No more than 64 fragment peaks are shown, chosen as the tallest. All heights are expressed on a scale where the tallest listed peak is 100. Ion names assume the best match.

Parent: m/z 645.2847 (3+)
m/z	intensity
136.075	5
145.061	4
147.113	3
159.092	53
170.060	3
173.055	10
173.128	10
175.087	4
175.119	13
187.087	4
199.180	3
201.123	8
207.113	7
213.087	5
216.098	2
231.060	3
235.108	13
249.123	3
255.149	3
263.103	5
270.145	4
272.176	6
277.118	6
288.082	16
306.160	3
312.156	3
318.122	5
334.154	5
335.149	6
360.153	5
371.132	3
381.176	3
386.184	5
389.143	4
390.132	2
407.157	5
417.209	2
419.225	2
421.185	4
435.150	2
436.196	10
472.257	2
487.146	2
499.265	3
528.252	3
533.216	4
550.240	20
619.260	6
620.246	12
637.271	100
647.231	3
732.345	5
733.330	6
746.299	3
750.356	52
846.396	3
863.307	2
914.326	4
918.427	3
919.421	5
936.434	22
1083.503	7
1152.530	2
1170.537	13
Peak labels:
| m/z | ion |
|---|---|
| 175.119 | y1 +R |
| 335.149 | y2 +C[+57.0215] |
| 436.196 | y3 +T |
| 550.240 | y4 +N |
| 637.271 | y5 +S |
| 750.356 | y6 +L |
| 936.434 | y7 +W |
| 1083.503 | y8 +F |
| 1170.537 | y9 +S |
| 173.055 | b2 +GD |
| 288.082 | b3 +D |
| 435.150 | b4 +F |
| 318.122 | y2-NH3 |
| 533.216 | y4-NH3 |
| 619.260 | y5-H2O |
| 620.246 | y5-NH3 |
| 732.345 | y6-H2O |
| 733.330 | y6-NH3 |
| 918.427 | y7-H2O |
| 1152.530 | y9-H2O |
| 647.231 | b6-H2O |
| 746.299 | b7-H2O |
| 145.061 | a2 |
| 407.157 | a4 |
| 173.128 | int TV-CO |
| 201.123 | int TV |
| 207.113 | int SF-CO |
| 216.098 | int NT |
| 231.060 | int DD |
| 235.108 | int SF |
| 249.123 | int FE-CO |
| 263.103 | int DF |
| 277.118 | int FE |
| 306.160 | int FW-CO |
| 334.154 | int FW |
| 421.185 | int SFW |
| 159.092 | imm W |
Possible identities:
  GDDFETVSFWLSNTC[+57.0215]R [0.99]
Modified residues: carbamidomethylation on C15; Theoretical neutral mass: 1932.8312 Da; Error: +0.5 ppm; Intensity explained: 84%; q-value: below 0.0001; Protein: Unconventional myosin-Va (Myo5a, Q99104); Observed mass: 1932.832 Da

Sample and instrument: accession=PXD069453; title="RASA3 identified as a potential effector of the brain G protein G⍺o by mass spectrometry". Organism(s): Mus musculus. Sample conditions: material: whole brain lysate immunoprecipitate; treatment: anti-Gαo IP, GTPγS; dose: 100 µM nucleotide; extract: gel plug in-gel tryptic digest. Proteolytic enzyme: trypsin. The peptide ions were fragmented by HCD; the mass spectrometer was Q Exactive Plus.